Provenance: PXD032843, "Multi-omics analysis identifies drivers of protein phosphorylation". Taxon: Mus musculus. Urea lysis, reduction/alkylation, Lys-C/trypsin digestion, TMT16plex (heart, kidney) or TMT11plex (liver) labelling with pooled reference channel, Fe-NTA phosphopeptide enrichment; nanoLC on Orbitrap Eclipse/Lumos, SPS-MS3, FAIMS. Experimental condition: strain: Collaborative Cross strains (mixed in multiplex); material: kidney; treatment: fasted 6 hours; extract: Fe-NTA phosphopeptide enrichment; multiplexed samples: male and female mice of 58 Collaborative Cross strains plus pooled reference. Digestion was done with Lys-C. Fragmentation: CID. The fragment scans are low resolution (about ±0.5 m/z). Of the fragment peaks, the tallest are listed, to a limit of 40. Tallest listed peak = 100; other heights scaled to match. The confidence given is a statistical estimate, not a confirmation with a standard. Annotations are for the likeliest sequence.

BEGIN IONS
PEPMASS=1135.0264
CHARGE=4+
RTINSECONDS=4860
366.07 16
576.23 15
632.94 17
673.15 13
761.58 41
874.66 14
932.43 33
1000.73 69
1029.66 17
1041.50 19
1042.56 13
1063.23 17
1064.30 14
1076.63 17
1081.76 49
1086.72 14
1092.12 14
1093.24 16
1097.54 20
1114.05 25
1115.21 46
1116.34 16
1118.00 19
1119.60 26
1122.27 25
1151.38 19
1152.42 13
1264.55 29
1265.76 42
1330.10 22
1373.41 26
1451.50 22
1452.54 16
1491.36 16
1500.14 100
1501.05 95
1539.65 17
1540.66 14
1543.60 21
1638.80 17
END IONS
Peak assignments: 874.66: y11²⁺, 932.43: y12²⁺, 1330.10: y19²⁺, 1373.41: y20²⁺, 1451.50: y22²⁺, 1500.14: y23²⁺, 1543.60: y24²⁺, 1063.23: y25³⁺, 1092.12: y26³⁺, 1151.38: b7, 576.23: b7²⁺, 632.94: b8²⁺, 1539.65: b11, 1093.24: y16-H3PO4²⁺, 1264.55: b8 or b21²⁺, 1152.42: b7 iso1, 1540.66: b11 iso1
Possible sequences:
* (+304.21)-SQEDEEEISTSPGVSEFVSDAFDTC(+57.02)S(+79.97)LNQEDLRK(+304.21) (30%)
* (+304.21)-SQEDEEEISTSPGVSEFVS(+79.97)DAFDTC(+57.02)SLNQEDLRK(+304.21) (20%)
* (+304.21)-SQEDEEEISTSPGVS(+79.97)EFVSDAFDTC(+57.02)SLNQEDLRK(+304.21) (20%)
* (+304.21)-SQEDEEEISTSPGVSEFVSDAFDT(+79.97)C(+57.02)SLNQEDLRK(+304.21) (10%)
* something unlisted (20%)
Same sequence; the site is what is uncertain.